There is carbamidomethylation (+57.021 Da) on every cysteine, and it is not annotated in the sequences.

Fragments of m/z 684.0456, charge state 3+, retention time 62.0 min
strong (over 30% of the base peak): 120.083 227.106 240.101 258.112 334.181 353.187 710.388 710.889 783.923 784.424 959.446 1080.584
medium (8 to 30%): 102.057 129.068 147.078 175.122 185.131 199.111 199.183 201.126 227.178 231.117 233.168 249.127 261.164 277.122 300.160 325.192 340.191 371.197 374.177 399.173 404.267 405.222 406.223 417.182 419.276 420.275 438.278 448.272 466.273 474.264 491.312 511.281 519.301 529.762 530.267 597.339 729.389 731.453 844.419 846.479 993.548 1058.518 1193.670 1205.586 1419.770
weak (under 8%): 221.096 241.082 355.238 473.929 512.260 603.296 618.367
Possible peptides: {"EQLIFPEISFDLVDKTR": "99%"}
Molecular formula: C94H148N22O29
Calculated mass: 2049.0783 Da
Share of listed intensity explained: 56%
Cleavages seen: 13 of 16
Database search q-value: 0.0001
Measured neutral mass: 2049.115 Da
Residues the ladder does not order: E1-Q2, P6-E7, K15-T16
Labelled peaks:
175.122: y1
404.267: y3
519.301: y4
618.367: y5
731.453: y6
846.479: y7
993.548: y8
1080.584: y9
1193.670: y10
597.339: y10^2
1419.770: y12
710.388: y12^2
783.923: y13^2
258.112: b2
371.197: b3
240.101: b2-18
353.187: b3-18
466.273: b4-18
102.057: a1
340.191: internal-PEI
355.238: internal-QLI
374.177: internal-FPE
120.083: immonium F
710.889: y12^2+i
784.424: y13^2+i

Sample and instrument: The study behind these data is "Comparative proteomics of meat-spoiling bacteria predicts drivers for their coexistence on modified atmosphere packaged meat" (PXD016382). Recorded for this sample: material: bacterial cells; medium: meat simulation medium; time: exponential growth phase. The digestion used trypsin. Note that the data were acquired on Q Exactive HF-X with HCD fragmentation.